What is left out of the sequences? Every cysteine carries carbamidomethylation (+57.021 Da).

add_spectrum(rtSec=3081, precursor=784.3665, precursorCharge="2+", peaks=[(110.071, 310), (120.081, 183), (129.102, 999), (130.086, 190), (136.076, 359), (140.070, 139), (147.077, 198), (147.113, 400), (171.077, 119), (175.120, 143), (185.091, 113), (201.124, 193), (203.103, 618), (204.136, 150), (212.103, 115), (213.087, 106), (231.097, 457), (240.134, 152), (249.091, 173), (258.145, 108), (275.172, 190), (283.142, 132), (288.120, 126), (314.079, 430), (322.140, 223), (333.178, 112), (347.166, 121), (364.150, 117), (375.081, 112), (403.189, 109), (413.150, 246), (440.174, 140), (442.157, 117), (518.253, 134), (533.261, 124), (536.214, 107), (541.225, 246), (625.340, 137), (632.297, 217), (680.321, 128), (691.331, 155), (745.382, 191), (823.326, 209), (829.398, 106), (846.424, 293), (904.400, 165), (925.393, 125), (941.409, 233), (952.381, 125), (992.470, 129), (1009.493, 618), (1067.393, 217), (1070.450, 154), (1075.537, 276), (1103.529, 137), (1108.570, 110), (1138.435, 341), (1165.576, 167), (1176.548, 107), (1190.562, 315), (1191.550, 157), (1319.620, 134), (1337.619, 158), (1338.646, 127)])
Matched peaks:
y1+: 147.077
y2+: 275.172
y4+: 518.253
y5+: 632.297
y6+: 745.382
y7+: 846.424
y8+: 1009.493
y9+: 1108.570
y10+: 1165.576
y12+: 1337.619
b2+: 231.097
b3+: 288.120
y2-NH3+: 258.145
y7-NH3+: 829.398
y8-NH3+: 992.470
y12-H2O+: 1319.620
b2-H2O+: 213.087
b5-H2O+: 442.157
b6-H2O+: 541.225
a2+: 203.103
immonium Y: 136.076
Suggested sequence: TEGDGVYTLNNEKQ (0.99)
Modified residues: none
Elemental formula: C65H102N18O27
Mass error: +1.4 ppm
Matched intensity: 36%
Bonds covered: 11 of 13
Protein: Haptoglobin (HP, P00738)
Protein's organism: Homo sapiens
Neutral mass: 1566.718 Da
Residues the ladder does not order: T1-E2, N11-E12

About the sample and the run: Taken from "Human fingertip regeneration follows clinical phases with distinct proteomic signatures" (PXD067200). Organism: Homo sapiens. Sample conditions: material: wound fluid; clinical group: fingertip amputation wound; treatment: silicone finger cap. Protease: trypsin. The instrument was Q Exactive HF.